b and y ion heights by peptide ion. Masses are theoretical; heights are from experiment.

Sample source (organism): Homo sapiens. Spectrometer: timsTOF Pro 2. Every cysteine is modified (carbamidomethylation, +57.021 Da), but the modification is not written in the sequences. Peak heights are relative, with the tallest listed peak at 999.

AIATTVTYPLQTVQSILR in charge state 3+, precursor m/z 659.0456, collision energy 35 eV
488.319, 649 = y4
577.848, 849 = y10²⁺
616.378, 789 = y5
659.380, 999 = y11²⁺
715.446, 400 = y6
816.494, 619 = y7
821.440, 579 = b8
918.493, 539 = b9
944.552, 559 = y8
1154.689, 639 = y10

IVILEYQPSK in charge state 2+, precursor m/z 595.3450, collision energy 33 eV
326.244, 417 = b3
331.198, 299 = y3
439.328, 240 = b4
459.256, 342 = y4
568.370, 220 = b5
622.320, 232 = y5
731.434, 248 = b6
751.362, 999 = y6
864.446, 268 = y7
977.530, 822 = y8
1076.599, 260 = y9

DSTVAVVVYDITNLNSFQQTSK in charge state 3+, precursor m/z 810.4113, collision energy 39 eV
403.182, 999 = b4
463.251, 363 = y4
526.772, 792 = y9²⁺
573.288, 471 = b6
583.794, 965 = y10²⁺
634.318, 239 = y11²⁺
672.356, 594 = b7
771.425, 149 = b8
829.905, 685 = y14²⁺
939.453, 974 = y8
1052.537, 157 = y9
1166.580, 388 = y10
1267.628, 388 = y11

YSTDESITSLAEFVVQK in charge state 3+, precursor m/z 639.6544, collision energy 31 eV
275.171, 664 = y2
375.213, 519 = y6²⁺
467.177, 294 = b4
473.308, 433 = y4
510.790, 473 = y9²⁺
596.220, 341 = b5
620.377, 589 = y5
683.252, 600 = b6
749.419, 728 = y6
820.456, 999 = y7
897.384, 306 = b8
933.540, 323 = y8
984.416, 283 = b9
1020.572, 358 = y9
1234.704, 393 = y11

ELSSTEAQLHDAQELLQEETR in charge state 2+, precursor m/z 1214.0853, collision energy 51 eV
534.252, 540 = y4
647.288, 81 = b6
662.310, 621 = y5
775.394, 477 = y6
846.384, 189 = b8
888.479, 567 = y7
959.468, 594 = b9
1096.527, 369 = b10
1216.617, 999 = y10
1282.591, 810 = b12
1468.703, 288 = y12
1539.692, 81 = b14

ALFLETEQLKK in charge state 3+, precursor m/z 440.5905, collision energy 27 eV
516.350, 425 = y4
568.322, 999 = y9²⁺
645.393, 662 = y5
746.441, 599 = y6
875.483, 949 = y7
988.567, 687 = y8

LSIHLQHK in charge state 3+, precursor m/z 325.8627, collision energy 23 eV
284.172, 811 = y2
331.690, 879 = y5²⁺
412.230, 802 = y3
431.748, 999 = y7²⁺
451.266, 640 = b4
525.314, 777 = y4
662.373, 623 = y5

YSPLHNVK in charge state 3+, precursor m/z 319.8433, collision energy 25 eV
251.103, 692 = b2
348.155, 999 = b3
360.224, 646 = y3
497.283, 764 = y4
610.367, 294 = y5
707.420, 398 = y6